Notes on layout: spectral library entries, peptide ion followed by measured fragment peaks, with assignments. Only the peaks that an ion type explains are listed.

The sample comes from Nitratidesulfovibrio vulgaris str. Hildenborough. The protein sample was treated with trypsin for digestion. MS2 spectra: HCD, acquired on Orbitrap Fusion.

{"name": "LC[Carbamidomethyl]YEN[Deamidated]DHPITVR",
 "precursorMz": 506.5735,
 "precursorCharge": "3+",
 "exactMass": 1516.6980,
 "peaks": [[110.072,163,"imm(H)"],[133.043,81,"imm(C(cam))"],[136.076,303,"imm(Y)"],[175.120,197,"y1"],[197.129,29,"internal IT-H2O"],[201.124,23,"internal TV"],[215.140,109,"internal IT"],[246.128,78,"a2"],[253.094,69,"internal DH"],[265.120,191,"internal YE-CO"],[274.123,211,"b2"],[293.114,81,"internal YE"],[293.191,80,"y5 2+"],[296.108,356,"internal C[Carbamidomethyl]Y-CO"],[324.102,82,"internal C[Carbamidomethyl]Y"],[352.715,37,"y6-H2O 2+"],[361.720,161,"y6 2+"],[368.121,120,"internal N[Deamidated]DH"],[375.236,151,"y3"],[419.234,115,"y7 2+"],[453.146,32,"internal C[Carbamidomethyl]YE"],[467.743,25,"y8-H2O 2+"],[468.883,26,"y11 3+"],[476.748,348,"y8 2+"],[488.321,109,"y4"],[497.162,26,"internal EN[Deamidated]DH"],[532.265,218,"y9-H2O 2+"],[541.269,150,"y9 2+"],[568.352,23,"y5-NH3"],[585.375,999,"y5"],[613.794,35,"y10-H2O 2+"],[622.803,296,"y10 2+"],[693.811,33,"y11-H2O 2+"],[694.307,40,"y11-NH3 2+"],[702.817,165,"y11 2+"],[722.434,342,"y6"],[837.466,131,"y7"],[952.488,377,"y8"],[1081.525,163,"y9"]]}
Probability correct: 0.99

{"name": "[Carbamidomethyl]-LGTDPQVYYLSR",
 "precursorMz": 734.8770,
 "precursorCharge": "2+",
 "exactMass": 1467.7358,
 "peaks": [[143.119,606,"a1"],[200.140,59,"a2"],[226.120,51,"internal PQ"],[228.135,168,"b2"],[262.153,38,"y2"],[325.188,32,"internal PQV"],[426.201,48,"b4-H2O"],[444.211,123,"b4"],[513.278,100,"y8 2+"],[538.300,59,"y4"],[669.321,30,"b6"],[701.366,219,"y5"],[800.430,164,"y6"],[928.494,90,"y7"],[1008.517,32,"y8-NH3"],[1025.545,999,"y8"],[1140.573,127,"y9"],[1241.619,122,"y10"],[1298.651,182,"y11"]]}
Probability correct: 0.90